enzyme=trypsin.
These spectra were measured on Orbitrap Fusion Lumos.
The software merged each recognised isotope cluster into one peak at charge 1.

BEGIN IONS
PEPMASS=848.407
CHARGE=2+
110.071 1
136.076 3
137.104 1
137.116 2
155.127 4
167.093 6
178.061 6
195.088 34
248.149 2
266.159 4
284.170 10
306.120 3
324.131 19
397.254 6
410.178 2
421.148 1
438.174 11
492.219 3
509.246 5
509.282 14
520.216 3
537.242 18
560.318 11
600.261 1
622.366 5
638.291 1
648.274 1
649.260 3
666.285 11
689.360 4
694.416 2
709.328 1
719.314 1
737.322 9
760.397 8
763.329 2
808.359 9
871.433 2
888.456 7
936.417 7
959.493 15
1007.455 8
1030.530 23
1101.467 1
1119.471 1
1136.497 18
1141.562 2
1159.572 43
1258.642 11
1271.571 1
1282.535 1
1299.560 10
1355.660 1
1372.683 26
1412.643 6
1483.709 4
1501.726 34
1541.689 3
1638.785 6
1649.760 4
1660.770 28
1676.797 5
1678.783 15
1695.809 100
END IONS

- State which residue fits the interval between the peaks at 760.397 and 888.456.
  The gap amounts to 128.059; the matching residue is glutamine (Q) at residue mass 128.059.

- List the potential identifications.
  GHENVEAAQAEYIEK[+8.0142], 99%

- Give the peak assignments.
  {"110.071": "imm(H)", "136.076": "imm(Y)", "137.116": "y1-H2O", "155.127": "y1", "167.093": "a2", "195.088": "b2", "266.159": "y2-H2O", "284.170": "y2", "306.120": "b3-H2O", "324.131": "b3", "397.254": "y3", "410.178": "a4", "421.148": "b4-NH3", "438.174": "b4", "509.246": "a5", "520.216": "b5-NH3", "537.242": "b5", "560.318": "y4", "638.291": "a6", "648.274": "b6-H2O", "649.260": "b6-NH3", "666.285": "b6", "689.360": "y5", "709.328": "a7", "719.314": "b7-H2O", "737.322": "b7", "760.397": "y6", "808.359": "b8", "871.433": "y7-NH3", "888.456": "y7", "936.417": "b9", "959.493": "y8", "1007.455": "b10", "1030.530": "y9", "1119.471": "b11-NH3", "1136.497": "b11", "1141.562": "y10-H2O", "1159.572": "y10", "1258.642": "y11", "1271.571": "a12", "1282.535": "b12-NH3", "1299.560": "b12", "1355.660": "y12-NH3", "1372.683": "y12", "1412.643": "b13", "1483.709": "y13-H2O", "1501.726": "y13", "1541.689": "b14", "1638.785": "y14", "1695.809": "p"}